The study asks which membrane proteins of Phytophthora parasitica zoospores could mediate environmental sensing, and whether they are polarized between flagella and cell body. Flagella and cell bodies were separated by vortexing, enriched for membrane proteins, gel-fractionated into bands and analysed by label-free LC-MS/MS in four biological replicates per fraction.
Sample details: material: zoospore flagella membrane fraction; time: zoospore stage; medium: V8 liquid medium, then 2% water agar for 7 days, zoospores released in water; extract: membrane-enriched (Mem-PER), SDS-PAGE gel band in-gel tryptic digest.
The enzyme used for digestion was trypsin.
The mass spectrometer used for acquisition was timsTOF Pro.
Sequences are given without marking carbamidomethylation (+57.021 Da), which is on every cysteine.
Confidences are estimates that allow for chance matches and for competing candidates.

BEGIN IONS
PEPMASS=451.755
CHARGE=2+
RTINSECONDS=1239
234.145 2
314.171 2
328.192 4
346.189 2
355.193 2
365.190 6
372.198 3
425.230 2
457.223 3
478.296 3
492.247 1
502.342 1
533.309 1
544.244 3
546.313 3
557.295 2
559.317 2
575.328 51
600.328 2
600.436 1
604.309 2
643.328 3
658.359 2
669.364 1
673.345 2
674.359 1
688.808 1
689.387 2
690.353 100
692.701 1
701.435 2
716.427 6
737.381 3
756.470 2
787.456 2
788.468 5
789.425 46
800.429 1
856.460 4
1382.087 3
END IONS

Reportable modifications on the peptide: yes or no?
Yes. Present: deamidation on N3.

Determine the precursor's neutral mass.
(m/z − 1.00728) × 2 = 901.495 Da.

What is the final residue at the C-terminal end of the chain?
Residue: lysine (K).

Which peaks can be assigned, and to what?
234.145 -> y2; 365.190 -> y3; 575.328 -> y5; 690.353 -> y6; 789.425 -> y7; 328.192 -> b3; 669.364 -> b6

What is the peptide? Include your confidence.
#1 LVN(+0.98)PIMSK: 0.99

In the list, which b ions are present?
b3 and b6.

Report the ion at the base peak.
Ion: y6. m/z: 690.353. Corresponds to the last 6 residues (NPIMSK), charge 1+.

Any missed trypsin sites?
No missed sites.